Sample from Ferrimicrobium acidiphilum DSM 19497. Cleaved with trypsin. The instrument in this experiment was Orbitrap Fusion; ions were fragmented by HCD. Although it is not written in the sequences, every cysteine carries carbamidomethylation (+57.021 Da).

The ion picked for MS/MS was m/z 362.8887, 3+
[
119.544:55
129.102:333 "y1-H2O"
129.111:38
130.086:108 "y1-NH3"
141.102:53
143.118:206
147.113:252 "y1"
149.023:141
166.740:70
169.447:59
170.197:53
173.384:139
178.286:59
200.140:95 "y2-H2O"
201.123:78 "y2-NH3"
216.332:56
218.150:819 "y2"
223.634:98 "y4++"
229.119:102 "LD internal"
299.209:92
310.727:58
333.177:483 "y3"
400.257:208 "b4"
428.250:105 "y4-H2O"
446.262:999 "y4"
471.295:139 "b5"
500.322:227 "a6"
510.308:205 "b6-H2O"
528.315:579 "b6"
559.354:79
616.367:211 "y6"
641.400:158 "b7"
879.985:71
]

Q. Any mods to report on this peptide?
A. Modifications to report: none.

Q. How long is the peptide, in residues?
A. It contains 11 residues.

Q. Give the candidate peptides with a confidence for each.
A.
  KLTGAGILDAK (very high, 99%)

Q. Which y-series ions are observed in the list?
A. y1, y2, y3, y4 and y6.

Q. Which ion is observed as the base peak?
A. m/z 446.262 is y4: the last 4 residues (LDAK), charge 1+.